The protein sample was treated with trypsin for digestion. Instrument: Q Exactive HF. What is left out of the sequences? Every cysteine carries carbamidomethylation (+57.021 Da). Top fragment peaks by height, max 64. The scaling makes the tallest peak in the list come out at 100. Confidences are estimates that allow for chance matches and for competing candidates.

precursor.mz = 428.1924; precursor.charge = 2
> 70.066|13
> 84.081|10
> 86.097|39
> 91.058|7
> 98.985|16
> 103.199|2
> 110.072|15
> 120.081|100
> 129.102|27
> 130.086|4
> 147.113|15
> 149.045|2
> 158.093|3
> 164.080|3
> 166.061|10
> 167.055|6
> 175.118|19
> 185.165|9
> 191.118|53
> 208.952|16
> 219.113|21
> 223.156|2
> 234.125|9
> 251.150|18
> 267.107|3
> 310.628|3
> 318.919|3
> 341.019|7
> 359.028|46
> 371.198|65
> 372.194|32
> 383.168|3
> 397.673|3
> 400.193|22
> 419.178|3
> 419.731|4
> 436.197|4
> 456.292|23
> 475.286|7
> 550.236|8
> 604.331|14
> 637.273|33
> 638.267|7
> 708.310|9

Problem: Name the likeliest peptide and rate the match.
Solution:
#1 FASNTCR: confident

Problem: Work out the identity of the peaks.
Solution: [(175.118, "y1+"), (436.197, "y3+"), (550.236, "y4+"), (637.273, "y5+"), (708.310, "y6+"), (219.113, "b2+"), (158.093, "y1-NH3+"), (267.107, "y4-NH3++"), (310.628, "y5-NH3++"), (191.118, "a2+"), (120.081, "imm. F")]